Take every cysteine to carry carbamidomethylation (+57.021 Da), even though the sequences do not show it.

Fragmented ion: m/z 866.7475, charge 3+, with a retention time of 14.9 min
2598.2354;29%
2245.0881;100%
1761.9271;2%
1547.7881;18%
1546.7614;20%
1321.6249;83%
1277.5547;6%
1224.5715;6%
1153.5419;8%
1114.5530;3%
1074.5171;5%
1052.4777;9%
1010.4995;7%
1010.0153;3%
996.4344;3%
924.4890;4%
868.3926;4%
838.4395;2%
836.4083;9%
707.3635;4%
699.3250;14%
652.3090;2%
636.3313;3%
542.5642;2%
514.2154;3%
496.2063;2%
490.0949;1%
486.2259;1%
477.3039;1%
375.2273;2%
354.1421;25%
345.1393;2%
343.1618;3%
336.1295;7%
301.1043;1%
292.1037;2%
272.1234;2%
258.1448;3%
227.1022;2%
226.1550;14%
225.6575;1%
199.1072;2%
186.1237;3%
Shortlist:
* TDHPETGEGKPKPATSEEASSTSVR [very likely, 90%]
PTMs: none
Chemical formula: C106H172N32O44
Calculated mass: 2597.2205 Da
Explained intensity: 80%
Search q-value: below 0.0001
Precursor neutral mass: 2597.221 Da
Order taken from the database: T1-H3, T6-K10, P11-K12, S16-E17, S20-R25
What each peak is:
2598.2354;29% <precursor>
2245.0881;100% <y22>
1761.9271;2% <?>
1547.7881;18% <?>
1546.7614;20% <b15>
1321.6249;83% <y13>
1277.5547;6% <?>
1224.5715;6% <y12>
1153.5419;8% <y11>
1114.5530;3% <y22-17^2>
1074.5171;5% <y21^2>
1052.4777;9% <b10>
1010.4995;7% <?>
1010.0153;3% <y20^2>
996.4344;3% <?>
924.4890;4% <?>
868.3926;4% <?>
838.4395;2% <?>
836.4083;9% <y8>
707.3635;4% <y7>
699.3250;14% <?>
652.3090;2% <y13-18^2>
636.3313;3% <y6>
542.5642;2% <?>
514.2154;3% <int PETGE>
496.2063;2% <?>
490.0949;1% <?>
486.2259;1% <?>
477.3039;1% <?>
375.2273;2% <?>
354.1421;25% <b3>
345.1393;2% <int TGEG>
343.1618;3% <?>
336.1295;7% <b3-18>
301.1043;1% <?>
292.1037;2% <?>
272.1234;2% <?>
258.1448;3% <?>
227.1022;2% <int PE>
226.1550;14% <int KP>
225.6575;1% <?>
199.1072;2% <int PE-28>
186.1237;3% <int GK>

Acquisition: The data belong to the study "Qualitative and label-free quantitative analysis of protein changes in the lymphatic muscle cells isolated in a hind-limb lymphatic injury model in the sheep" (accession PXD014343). Sampled organism(s): Ovis aries. Conditions of this sample: material: primary lymphatic muscle cells (cultured); medium: DMEM high glucose with 10% fetal bovine serum; pooling: cells pooled from three sheep by leg of origin. Enzyme used for proteolysis: trypsin. MS instrument: Q Exactive.